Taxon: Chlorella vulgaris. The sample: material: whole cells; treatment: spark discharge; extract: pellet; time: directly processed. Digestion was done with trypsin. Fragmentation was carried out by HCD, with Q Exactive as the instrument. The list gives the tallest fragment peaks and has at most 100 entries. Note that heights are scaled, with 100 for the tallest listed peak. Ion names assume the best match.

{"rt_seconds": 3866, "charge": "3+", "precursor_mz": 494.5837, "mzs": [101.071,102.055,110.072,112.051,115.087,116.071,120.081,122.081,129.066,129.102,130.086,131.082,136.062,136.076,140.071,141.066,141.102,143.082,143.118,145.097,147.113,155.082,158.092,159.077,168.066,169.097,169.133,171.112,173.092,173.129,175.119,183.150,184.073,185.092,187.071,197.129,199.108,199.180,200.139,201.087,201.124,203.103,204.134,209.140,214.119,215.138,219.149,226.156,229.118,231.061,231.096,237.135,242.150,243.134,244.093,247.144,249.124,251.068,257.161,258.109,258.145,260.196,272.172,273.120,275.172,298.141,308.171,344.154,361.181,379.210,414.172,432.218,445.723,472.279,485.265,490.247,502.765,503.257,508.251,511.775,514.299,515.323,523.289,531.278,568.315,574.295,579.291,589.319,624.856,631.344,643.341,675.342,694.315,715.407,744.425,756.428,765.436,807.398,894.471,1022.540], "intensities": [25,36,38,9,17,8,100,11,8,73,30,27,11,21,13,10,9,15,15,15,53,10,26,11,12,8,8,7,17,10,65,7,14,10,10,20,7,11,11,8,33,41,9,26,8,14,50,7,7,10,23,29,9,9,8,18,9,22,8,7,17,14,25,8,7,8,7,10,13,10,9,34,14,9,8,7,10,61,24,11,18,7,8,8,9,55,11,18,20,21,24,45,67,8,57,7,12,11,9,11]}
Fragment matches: 175.119 = y1 | 361.181 = y3 | 432.218 = y4 | 503.257 = y5 | 574.295 = y6 | 675.342 = y7 | 237.135 = b2 | 308.171 = b3 | 379.210 = b4 | 508.251 = b5 | 579.291 = b6 | 694.315 = b7 | 807.398 = b8 | 490.247 = b10^2 | 158.092 = y1-17 | 273.120 = y2-17 | 344.154 = y3-17 | 445.723 = b9-18^2 | 209.140 = a2 | 214.119 = internal-AAA | 242.150 = internal-VAA | 258.109 = internal-AAD | 102.055 = imm E | 110.072 = imm H
Best match: HVAAEADLTAAAADR
Probability correct: 99%
Lower-ranked matches: none
Theoretical neutral mass: 1480.7270 Da | Share of listed intensity explained: 33% | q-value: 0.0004 | Protein match: Uncharacterized protein (D9Q98_005558, A0A9D4TM70) | Taxon: Chlorella vulgaris | Stretches of unproven order: H1-V2, A13-D14